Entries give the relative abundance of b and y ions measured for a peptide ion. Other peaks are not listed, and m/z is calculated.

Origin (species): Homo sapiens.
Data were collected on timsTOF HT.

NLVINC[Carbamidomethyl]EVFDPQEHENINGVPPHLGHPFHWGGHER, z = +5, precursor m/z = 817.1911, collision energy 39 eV
327.2027 24 b3
440.2867 100 b4
555.2634 23 y5
561.7650 59 y9 2+
658.8052 42 y11 2+
714.3604 15 b6
843.4029 67 b7
878.4016 51 y7
880.9294 64 y15 2+
958.9744 22 y17 2+
1015.9958 32 y18 2+
1122.5228 19 y9
1429.6873 21 y12

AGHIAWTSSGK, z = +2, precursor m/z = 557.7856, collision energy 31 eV
204.1343 15 y2
266.1248 58 b3
291.1663 10 y3
378.1983 36 y4
379.2088 51 b4
450.2459 36 b5
479.2460 52 y5
636.3253 35 b6
665.3253 88 y6
736.3624 100 y7
737.3729 90 b7
824.4050 14 b8
849.4465 94 y8
911.4370 10 b9
968.4584 5 b10
986.5054 9 y9
1043.5269 9 y10

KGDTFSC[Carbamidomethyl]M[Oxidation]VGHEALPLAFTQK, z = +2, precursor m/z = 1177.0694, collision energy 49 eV
376.2191 62 y3
523.2875 100 y4
549.2667 42 b5
594.3246 84 y5
636.2988 29 b6
796.3294 31 b7
804.4614 74 y7
917.5455 83 y8
943.3648 31 b8
988.5826 31 y9
1042.4332 60 b9
1099.4547 24 b10
1117.6252 36 y10
1236.5135 31 b11
1254.6841 42 y11
1311.7056 35 y12
1365.5562 31 b12
1410.7739 35 y13
1549.6774 21 b14

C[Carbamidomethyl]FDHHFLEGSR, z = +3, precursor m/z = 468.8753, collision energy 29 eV
262.1510 62 y2
319.1725 66 y3
423.1333 74 b3
423.2169 100 y7 2+
448.2150 43 y4
491.7463 42 y8 2+
560.1922 40 b4
561.2991 49 y5
622.7940 38 y10 2+
697.2511 35 b5
708.3675 81 y6
845.4265 47 y7
982.4854 47 y8

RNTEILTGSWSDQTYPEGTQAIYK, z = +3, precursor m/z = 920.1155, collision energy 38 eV
310.1761 34 y2
364.2085 51 b6 2+
414.7323 41 b7 2+
423.2602 19 y3
501.2416 35 b4
503.7638 31 y9 2+
579.7988 20 b10 2+
585.2955 44 y10 2+
614.3256 21 b5
623.3148 38 b11 2+
635.8193 17 y11 2+
723.4036 31 y6
727.4097 43 b6
744.8575 16 b13 2+
757.3621 23 y13 2+
780.4250 16 y7
795.3813 35 b14 2+
828.4574 39 b7
876.9130 28 b15 2+
885.4789 11 b8
893.9178 25 y15 2+
909.4677 17 y8
937.4338 19 y16 2+
965.9445 20 y17 2+
972.5109 21 b9
1006.5204 100 y9
1016.4684 19 y18 2+
1068.9952 14 b19 2+
1073.0104 38 y19 2+
1158.5902 15 b10
1168.5431 29 b21 2+
1169.5837 40 y10
1245.6222 14 b11
1270.6313 20 y11
1306.6168 19 b23 2+
1360.6492 38 b12
1488.7078 14 b13
1589.7554 42 b14

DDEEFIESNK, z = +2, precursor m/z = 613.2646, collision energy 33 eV
231.0612 34 b2
261.1557 21 y2
348.1877 48 y3
360.1038 100 b3
477.2303 85 y4
489.1464 84 b4
590.3144 84 y5
636.2148 48 b5
737.3828 45 y6
749.2988 17 b6
866.4254 40 y7
995.4680 18 y8

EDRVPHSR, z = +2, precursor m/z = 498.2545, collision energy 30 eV
262.1510 100 y2
399.2099 51 y3
401.1779 95 b3
496.2627 96 y4
500.2463 60 b4
595.3311 55 y5
597.2991 46 b5
734.3580 38 b6
821.3900 44 b7

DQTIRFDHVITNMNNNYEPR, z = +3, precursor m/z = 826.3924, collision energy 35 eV
272.1717 13 y2
381.2007 35 b6 2+
401.2143 21 y3
438.7141 42 b7 2+
507.2436 100 b8 2+
556.7778 17 b9 2+
613.3198 77 b10 2+
663.8437 59 b11 2+
720.8651 57 b12 2+
843.4069 55 b14 2+
900.4283 43 b15 2+
906.4064 43 y7
1013.4799 42 b8
1038.9814 23 b17 2+
1103.5027 29 b18 2+
1151.4899 35 y9
1225.6324 17 b10
1252.5375 25 y10
1365.6216 22 y11

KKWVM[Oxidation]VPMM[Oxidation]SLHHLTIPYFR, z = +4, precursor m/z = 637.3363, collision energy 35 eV
523.7927 26 y8 2+
582.2924 40 b9 2+
582.3035 53 y4
592.3222 49 y9 2+
689.3803 25 b5
695.3875 31 y5
788.4487 30 b6
796.4352 67 y6
831.4182 30 y13 2+
879.9446 100 y14 2+
909.5193 35 y7
1046.5781 27 y8

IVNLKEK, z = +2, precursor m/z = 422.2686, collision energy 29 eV
276.1554 39 y2
327.2027 40 b3
404.2504 100 y3
440.2867 64 b4
517.3344 61 y4
631.3774 73 y5
730.4457 29 y6

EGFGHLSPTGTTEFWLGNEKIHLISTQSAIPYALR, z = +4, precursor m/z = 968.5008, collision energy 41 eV
310.1818 54 y5 2+
492.2327 72 b10 2+
522.3035 27 y4
528.2202 52 b5
560.3115 94 y10 2+
593.2804 99 b12 2+
619.3562 100 y5
641.3042 36 b6
657.8017 59 b13 2+
716.9116 45 y13 2+
728.3362 89 b7
731.3359 65 b14 2+
732.4403 31 y6
785.4410 50 y14 2+
803.4774 55 y7
824.3755 55 b15 2+
825.3890 45 b8
880.9175 32 b16 2+
890.5094 73 y8
926.4366 45 b9
983.4581 53 b10
1018.5680 36 y9
1027.5732 45 y18 2+
1030.9711 57 b19 2+
1056.0840 60 y19 2+
1084.5059 27 b11
1112.6261 28 y20 2+
1119.6157 29 y10
1205.6656 25 y21 2+
1206.6477 70 y11
1220.0901 30 b22 2+
1314.5961 29 b13
1319.7318 22 y12
1394.2450 58 y24 2+
1461.6644 33 b14
1473.2797 56 y26 2+

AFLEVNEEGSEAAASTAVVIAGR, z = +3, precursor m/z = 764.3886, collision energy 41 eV
219.1128 7 b2
232.1404 12 y2
303.1775 36 y3
332.1969 15 b3
343.2214 5 y7 2+
393.7452 9 y8 2+
416.2616 16 y4
461.2395 18 b4
515.3300 51 y5
560.3079 31 b5
614.3984 100 y6
674.3508 9 b6
685.4355 62 y7
786.4832 26 y8
803.3934 17 b7
873.5153 27 y9
932.4360 8 b8
944.5524 36 y10
989.4575 8 b9
1015.5895 30 y11
1076.4895 13 b10
1086.6266 14 y12
1205.5321 17 b11
1215.6692 3 y13
1276.5692 5 b12
1347.6063 9 b13
1359.7227 3 y15
1418.6434 3 b14
1505.6754 3 b15

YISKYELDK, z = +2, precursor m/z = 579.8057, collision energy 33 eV
277.1547 35 b2
375.2238 43 y3
504.2664 32 y4
655.3450 22 b5
667.3297 20 y5
784.3876 24 b6
795.4247 26 y6
882.4567 100 y7
995.5408 14 y8